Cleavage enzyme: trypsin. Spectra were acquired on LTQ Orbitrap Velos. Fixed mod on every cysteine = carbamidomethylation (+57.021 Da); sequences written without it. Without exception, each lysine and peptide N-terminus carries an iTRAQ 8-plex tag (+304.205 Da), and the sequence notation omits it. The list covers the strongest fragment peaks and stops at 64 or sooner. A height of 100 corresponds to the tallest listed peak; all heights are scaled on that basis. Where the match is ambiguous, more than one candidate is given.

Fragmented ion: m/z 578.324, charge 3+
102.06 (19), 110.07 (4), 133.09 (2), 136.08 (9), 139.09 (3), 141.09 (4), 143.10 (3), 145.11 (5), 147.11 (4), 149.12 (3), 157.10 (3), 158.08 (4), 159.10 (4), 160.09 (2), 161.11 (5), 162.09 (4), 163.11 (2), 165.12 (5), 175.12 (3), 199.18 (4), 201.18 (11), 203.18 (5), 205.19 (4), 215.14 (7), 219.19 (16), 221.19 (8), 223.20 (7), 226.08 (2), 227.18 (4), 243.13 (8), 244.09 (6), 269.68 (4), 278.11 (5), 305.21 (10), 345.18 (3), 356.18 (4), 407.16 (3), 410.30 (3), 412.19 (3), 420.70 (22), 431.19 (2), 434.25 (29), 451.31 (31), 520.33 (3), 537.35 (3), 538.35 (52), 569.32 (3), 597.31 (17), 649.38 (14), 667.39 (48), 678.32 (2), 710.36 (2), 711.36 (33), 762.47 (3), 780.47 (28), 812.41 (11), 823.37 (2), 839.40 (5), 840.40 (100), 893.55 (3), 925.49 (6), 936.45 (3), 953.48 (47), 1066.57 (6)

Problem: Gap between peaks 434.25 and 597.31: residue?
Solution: The two peaks differ by 163.06; this matches tyrosine (Y), residue mass 163.06.

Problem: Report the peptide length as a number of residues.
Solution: It has 9 residues.

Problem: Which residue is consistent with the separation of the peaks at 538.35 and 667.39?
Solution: The gap comes to 129.04. The residue that fits is glutamate (E), residue mass 129.04.

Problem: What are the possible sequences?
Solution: EYNELLESK [very high]

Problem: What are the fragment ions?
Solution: b4 (840.40), y2 (538.35), y3 (667.39), b5 (953.48), b3 (711.36), y1 (451.31), b1 (434.25), y4 (780.47), immonium E (102.06), b2 (597.31), y3-H2O (649.38), a4 (812.41), whole tag (305.21), immonium Y (136.08), int. EL (243.13), int. EL-CO (215.14), a5 (925.49), b6 (1066.57), int. NE (244.09), int. YN (278.11), y2^2+ (269.68), int. LL-CO (199.18), int. LL (227.18), int. YNE (407.16), y5 (893.55), b5-NH3 (936.45), y4-H2O (762.47), a2 (569.32), y2-H2O (520.33), b4-NH3 (823.37), int. NE-H2O (226.08)

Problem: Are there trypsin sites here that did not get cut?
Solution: No missed cleavages.

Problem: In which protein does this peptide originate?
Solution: Cytosol aminopeptidase domain-containing protein (PTTT1_LOCUS52134, A0A8J9XCY1), residues 366 to 374.

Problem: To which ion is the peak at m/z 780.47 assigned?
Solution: For m/z 780.47, the assignment is y4: the last 4 residues (LESK), charge 1+.